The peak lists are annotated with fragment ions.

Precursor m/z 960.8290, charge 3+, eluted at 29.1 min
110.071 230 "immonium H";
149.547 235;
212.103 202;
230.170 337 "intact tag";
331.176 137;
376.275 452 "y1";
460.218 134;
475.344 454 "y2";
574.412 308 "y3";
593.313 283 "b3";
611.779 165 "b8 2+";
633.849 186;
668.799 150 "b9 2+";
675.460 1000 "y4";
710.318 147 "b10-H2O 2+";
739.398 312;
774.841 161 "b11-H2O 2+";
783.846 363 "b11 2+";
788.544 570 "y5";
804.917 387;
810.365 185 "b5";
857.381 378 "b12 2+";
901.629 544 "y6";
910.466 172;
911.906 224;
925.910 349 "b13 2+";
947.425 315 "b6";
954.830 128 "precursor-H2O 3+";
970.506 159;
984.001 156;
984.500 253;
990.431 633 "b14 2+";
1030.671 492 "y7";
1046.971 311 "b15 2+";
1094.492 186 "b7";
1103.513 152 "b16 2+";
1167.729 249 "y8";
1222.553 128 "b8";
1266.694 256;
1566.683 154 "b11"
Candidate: [TMT6plex]-FTDC[Carbamidomethyl]GHFQNTEFHELITVVK[TMT6plex]
P(correct): 0.99
Theoretical neutral mass: 2879.4682 Da | Mass error: -1.0 ppm | Share of listed intensity explained: 76% | Cleavages seen: 15 of 19 | Taxon: Homo sapiens | Stretches of unproven order: F1-D3, C4-G5, T10-E11

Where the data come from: Organism of origin: Homo sapiens. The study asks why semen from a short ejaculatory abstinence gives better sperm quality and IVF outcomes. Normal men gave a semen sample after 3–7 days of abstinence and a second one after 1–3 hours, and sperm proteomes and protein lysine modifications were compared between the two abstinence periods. The sample: material: sperm from semen; clinical group: normal. Digest: trypsin. Fragmentation was carried out by HCD, with Orbitrap Fusion as the instrument.